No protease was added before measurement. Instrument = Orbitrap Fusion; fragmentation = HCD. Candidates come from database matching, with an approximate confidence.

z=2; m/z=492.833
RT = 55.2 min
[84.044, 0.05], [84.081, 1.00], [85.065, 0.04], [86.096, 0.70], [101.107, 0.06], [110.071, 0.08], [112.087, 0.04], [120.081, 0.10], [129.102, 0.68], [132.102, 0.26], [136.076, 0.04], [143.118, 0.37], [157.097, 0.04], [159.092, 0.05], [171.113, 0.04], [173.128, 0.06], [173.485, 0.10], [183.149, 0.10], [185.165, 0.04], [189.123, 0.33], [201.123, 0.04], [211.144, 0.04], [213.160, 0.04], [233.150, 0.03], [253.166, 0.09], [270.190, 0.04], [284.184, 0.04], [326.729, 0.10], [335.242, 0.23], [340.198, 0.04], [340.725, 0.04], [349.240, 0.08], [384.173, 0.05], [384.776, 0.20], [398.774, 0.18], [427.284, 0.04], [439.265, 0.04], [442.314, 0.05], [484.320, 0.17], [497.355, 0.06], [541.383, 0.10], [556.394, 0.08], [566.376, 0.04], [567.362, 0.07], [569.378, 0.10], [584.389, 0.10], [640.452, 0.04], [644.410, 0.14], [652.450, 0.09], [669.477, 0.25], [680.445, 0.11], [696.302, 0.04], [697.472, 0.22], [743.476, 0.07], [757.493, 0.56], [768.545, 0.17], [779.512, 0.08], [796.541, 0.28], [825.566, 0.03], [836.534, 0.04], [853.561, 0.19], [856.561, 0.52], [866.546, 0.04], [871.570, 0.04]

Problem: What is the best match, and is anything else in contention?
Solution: KVLRSIVGI
Assignment confidence: 99%

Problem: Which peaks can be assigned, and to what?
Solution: y1 (132.10) | y2 (189.12) | y6 (644.41) | y7 (757.49) | y8 (856.56) | b4 (497.36) | b5 (584.39) | b6 (697.47) | b6++ (349.24) | b7 (796.54) | b7++ (398.77) | b8 (853.56) | b8++ (427.28) | y2-H2O (171.11) | b2-NH3 (211.14) | b5-H2O (566.38) | b5-NH3 (567.36) | b5-NH3++ (284.18) | b6-NH3 (680.45) | b6-NH3++ (340.73) | b7-NH3 (779.51) | b8-NH3 (836.53) | a1 (101.11) | a5 (556.39) | a6 (669.48) | a7 (768.55) | a8 (825.57) | p-NH3++ (484.32) | internal-VG-CO (129.10) | internal-VG (157.10) | internal-SI-CO (173.13) | internal-VL-CO (185.17) | internal-SI (201.12) | internal-VL (213.16) | internal-LR (270.19) | Imm-K-NH3 (84.08) | Imm-L/I (86.10) | Imm-R-NH3 (112.09)

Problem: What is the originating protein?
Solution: Zinc finger protein 395 (ZNF395, Q9H8N7), residues 289 to 297.